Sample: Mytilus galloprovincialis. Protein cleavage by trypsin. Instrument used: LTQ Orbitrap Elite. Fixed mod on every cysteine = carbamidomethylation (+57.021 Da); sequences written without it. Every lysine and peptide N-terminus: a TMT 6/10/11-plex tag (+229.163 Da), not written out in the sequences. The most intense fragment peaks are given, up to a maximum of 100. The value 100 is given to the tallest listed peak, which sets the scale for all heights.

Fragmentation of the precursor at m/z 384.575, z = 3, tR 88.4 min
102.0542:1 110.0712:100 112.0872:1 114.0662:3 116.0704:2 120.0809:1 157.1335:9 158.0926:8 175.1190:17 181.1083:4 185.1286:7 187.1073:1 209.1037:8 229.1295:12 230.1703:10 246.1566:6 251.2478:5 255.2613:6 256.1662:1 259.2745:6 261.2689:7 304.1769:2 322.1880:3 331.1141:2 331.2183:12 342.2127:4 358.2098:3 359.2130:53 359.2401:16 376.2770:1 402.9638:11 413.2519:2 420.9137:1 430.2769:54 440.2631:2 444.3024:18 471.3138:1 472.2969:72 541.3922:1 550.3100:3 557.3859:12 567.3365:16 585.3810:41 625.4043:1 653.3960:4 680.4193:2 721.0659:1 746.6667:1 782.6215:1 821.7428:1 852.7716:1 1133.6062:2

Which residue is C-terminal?
That is arginine (R).

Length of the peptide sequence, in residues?
A total of 8 residues.

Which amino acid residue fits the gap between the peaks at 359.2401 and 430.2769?
The observed gap, 71.0368, agrees with the residue mass of alanine (A), 71.0371.

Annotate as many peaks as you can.
175.1190: y1, 246.1566: y2, 359.2401: y3, 430.2769: y4, 567.3365: y5, 680.4193: y6, 359.2130: b1, 472.2969: b2, 585.3810: b3, 158.0926: y1-NH3, 229.1295: y2-NH3, 342.2127: y3-NH3, 413.2519: y4-NH3, 550.3100: y5-NH3, 331.2183: a1, 444.3024: a2, 557.3859: a3, 157.1335: internal AL-CO, 181.1083: internal HA-CO, 185.1286: internal AL, 209.1037: internal HA, 256.1662: internal ALA, 322.1880: internal LHA, 102.0542: imm(E), 110.0712: imm(H), 112.0872: imm(R-NH3), 230.1703: cleaved tag

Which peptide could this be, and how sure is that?
* ELLHALAR, probability 99%